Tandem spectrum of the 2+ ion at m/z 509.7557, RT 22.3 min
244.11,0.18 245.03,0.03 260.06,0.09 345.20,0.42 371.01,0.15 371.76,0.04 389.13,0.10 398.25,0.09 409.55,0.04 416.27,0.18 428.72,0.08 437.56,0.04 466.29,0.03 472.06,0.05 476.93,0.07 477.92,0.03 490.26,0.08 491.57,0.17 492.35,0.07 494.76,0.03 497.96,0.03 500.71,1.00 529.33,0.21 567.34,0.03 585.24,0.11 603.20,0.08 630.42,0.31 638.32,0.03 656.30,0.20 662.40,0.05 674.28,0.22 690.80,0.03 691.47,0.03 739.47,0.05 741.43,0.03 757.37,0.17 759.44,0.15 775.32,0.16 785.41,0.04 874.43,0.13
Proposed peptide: SGDETIATPK, probability 99%
Modified residues: none
Elemental formula: C42H71N11O18
Theoretical neutral mass: 1017.4979 Da
Error: -1.0 ppm
Bonds covered: 8 of 9
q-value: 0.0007
Fragment ions:
244.11	y2 +PK
345.20	y3 +T
416.27	y4 +A
529.33	y5 +I
630.42	y6 +T
759.44	y7 +E
874.43	y8 +D
466.29	y9^2 +G
260.06	b3 +SGD
389.13	b4 +E
490.26	b5 +T
603.20	b6 +I
674.28	b7 +A
775.32	b8 +T
398.25	y4-18
741.43	y7-18
371.01	b4-18
472.06	b5-18
585.24	b6-18
656.30	b7-18
757.37	b8-18
500.71	parent-18^2

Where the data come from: Protease: trypsin. The instrument in this experiment was LTQ Orbitrap Velos; ions were fragmented by CID. Fragment m/z values are accurate only to about 0.5.